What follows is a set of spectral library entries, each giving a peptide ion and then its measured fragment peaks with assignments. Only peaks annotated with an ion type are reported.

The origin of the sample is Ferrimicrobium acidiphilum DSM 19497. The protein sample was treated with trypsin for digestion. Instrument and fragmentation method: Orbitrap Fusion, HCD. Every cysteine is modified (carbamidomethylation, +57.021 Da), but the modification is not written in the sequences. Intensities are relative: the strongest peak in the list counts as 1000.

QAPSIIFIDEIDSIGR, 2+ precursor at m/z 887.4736
172.107[85] a2
182.091[43] b2-H2O
200.102[81] b2
232.140[52] y2
280.165[61] int(PSI-H2O)
298.175[120] int(PSI)
367.161[39] b4-NH3
411.260[109] int(PSII)
432.256[99] y4
479.261[71] b5-H2O
480.247[120] b5-NH3
497.271[43] b5
547.286[65] y5
558.328[64] int(PSIIF)
593.330[127] b6-NH3
610.357[72] b6
660.365[61] y6
671.416[35] int(PSIIFI)
740.398[68] b7-NH3
757.420[45] b7
778.927[40] y14-H2O++
787.926[615] y14++
789.411[118] y7
878.469[742] p-H2O++
904.437[409] y8
1017.522[462] y9
1164.590[1000] y10
1277.674[712] y11
1390.763[97] y12
1477.789[70] y13
1574.843[500] y14
Confidence: 99%

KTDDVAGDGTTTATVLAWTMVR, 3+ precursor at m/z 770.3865
506.278[265] y4
559.271[98] b5
572.762[174] b12-H2O++
630.310[89] b6
658.804[342] b14-H2O++
692.356[652] y5
708.335[194] b15-H2O++
708.836[215] b15-NH3++
763.395[797] y6
802.367[140] b8
876.479[1000] y7
975.542[212] y8
1061.478[133] b11
1076.597[400] y9
1147.621[98] y10
1233.569[116] b13
1316.592[213] b14-H2O
Confidence: 99%